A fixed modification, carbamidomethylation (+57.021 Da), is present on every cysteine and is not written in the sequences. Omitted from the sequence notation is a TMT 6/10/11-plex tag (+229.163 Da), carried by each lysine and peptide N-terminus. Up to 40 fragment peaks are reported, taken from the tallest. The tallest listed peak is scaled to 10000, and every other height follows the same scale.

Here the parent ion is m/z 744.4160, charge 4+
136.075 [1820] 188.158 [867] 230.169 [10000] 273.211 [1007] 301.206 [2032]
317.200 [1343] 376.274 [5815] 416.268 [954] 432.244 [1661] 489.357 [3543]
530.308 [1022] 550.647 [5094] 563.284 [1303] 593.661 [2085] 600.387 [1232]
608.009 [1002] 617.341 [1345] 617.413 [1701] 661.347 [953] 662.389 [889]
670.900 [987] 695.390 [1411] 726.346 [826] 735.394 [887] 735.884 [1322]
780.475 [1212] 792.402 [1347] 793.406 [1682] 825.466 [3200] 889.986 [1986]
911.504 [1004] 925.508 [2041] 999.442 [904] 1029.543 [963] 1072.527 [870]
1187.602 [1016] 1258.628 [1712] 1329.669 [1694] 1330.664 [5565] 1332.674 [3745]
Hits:
  LRPGSGGEKPPDEAPFTYQLK	probable, 90%
Modified residues: only the fixed ones
Monoisotopic mass: 2973.6532 Da
Explained intensity: 54%
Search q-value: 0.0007
Order taken from the database: L1-K9, P10-D12, P15-T17
Interpreted peaks: 230.169 cleaved tag, 376.274 y1, 550.647 b12³⁺, 489.357 y2, 825.466 b12²⁺, 593.661 b13³⁺, 925.508 b14²⁺, 889.986 b13²⁺, 136.075 immonium Y, 617.413 y3, 617.341 b14³⁺, 600.387 y3-NH3, 780.475 y4, 670.900 b9²⁺, 662.389 b9-NH3²⁺

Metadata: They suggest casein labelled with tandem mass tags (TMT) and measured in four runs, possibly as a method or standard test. Cleaved with trypsin. Acquired with HCD fragmentation.